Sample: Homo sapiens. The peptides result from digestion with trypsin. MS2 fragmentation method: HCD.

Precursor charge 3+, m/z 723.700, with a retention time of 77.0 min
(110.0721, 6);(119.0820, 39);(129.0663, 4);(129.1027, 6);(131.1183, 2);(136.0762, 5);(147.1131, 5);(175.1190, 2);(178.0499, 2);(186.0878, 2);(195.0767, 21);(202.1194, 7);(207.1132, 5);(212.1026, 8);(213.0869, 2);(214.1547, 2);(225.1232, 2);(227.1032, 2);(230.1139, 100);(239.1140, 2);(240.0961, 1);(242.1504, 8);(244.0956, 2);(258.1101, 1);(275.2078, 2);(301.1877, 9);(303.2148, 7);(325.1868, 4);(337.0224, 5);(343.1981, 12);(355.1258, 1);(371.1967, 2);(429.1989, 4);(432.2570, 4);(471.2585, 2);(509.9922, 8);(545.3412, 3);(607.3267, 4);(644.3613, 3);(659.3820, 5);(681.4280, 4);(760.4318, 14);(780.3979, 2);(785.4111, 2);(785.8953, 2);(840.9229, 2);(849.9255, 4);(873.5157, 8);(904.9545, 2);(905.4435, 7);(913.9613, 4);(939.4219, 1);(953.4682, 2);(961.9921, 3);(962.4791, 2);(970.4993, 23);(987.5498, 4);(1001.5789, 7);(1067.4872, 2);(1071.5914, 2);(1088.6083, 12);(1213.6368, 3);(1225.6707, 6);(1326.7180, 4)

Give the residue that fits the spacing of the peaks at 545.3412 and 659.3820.
Here the gap is 114.0408, a match for asparagine (N) with its residue mass of 114.0429.

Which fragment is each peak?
[(147.1131, "y1 +K"), (303.2148, "y2 +R"), (432.2570, "y3 +E"), (545.3412, "y4 +L"), (659.3820, "y5 +N"), (760.4318, "y6 +T"), (873.5157, "y7 +L"), (1001.5789, "y8 +Q"), (1088.6083, "y9 +S"), (1225.6707, "y10 +H"), (1326.7180, "y11 +T"), (785.4111, "y13^2+ +NE"), (849.9255, "y14^2+ +E"), (913.9613, "y15^2+ +Q"), (970.4993, "y16^2+ +L"), (230.1139, "b2 +TQ"), (343.1981, "b3 +L"), (471.2585, "b4 +Q"), (129.1027, "y1-H2O"), (1071.5914, "y9-NH3"), (840.9229, "y14-H2O^2+"), (904.9545, "y15-H2O^2+"), (905.4435, "y15-NH3^2+"), (961.9921, "y16-NH3^2+"), (212.1026, "b2-H2O"), (213.0869, "b2-NH3"), (325.1868, "b3-H2O"), (202.1194, "a2"), (214.1547, "int. QL-CO"), (239.1140, "int. TH"), (240.0961, "int. QE-H2O"), (242.1504, "int. QL"), (244.0956, "int. EN"), (258.1101, "int. QE"), (110.0721, "Imm-H")]

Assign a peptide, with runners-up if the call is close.
TQLQENETHSQLTNLERK, 0.99

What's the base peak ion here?
Ion b2 is the peak at m/z 230.1139: the first 2 residues (TQ), charge 1+.